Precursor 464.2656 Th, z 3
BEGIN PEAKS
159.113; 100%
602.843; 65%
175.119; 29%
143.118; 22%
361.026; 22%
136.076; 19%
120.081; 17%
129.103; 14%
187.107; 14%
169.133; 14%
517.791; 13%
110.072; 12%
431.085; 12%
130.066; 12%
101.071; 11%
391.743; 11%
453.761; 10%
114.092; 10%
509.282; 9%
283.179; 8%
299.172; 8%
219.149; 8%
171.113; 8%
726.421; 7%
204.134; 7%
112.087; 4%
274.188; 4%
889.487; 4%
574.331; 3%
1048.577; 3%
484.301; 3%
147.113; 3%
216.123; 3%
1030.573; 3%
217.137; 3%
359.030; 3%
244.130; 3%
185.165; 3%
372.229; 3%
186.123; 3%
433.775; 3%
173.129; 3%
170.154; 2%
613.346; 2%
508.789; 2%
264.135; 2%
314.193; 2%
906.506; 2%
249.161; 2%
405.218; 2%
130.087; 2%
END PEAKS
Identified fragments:
ion	m/z
y1+ +R	175.12
y6++	372.23
y7+ +Y	906.51
y7++	453.76
y8++ +Q	517.79
y9++ +I	574.33
y10++ +G	602.84
b2+ +SV	187.11
b3+ +G	244.13
y2-NH3+	314.19
y4-NH3+	484.30
y5-NH3+	613.35
y6-NH3+	726.42
y7-NH3+	889.49
y8-H2O++	508.79
a2+	159.11
int(GI-CO)	143.12
int(GI)	171.11
int(GIQ)	299.17
Q immonium	101.07
R-NH3 immonium	112.09
Y immonium	136.08
Proposed peptide: SVGIQYLEAVRR 99%
Modified residues: none; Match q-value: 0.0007; Precursor neutral mass: 1389.775 Da

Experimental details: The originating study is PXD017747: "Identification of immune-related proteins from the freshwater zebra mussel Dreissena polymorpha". The biological material was derived from Dreissena polymorpha. Proteolytic enzyme: trypsin. For these measurements the instrument was Q Exactive HF.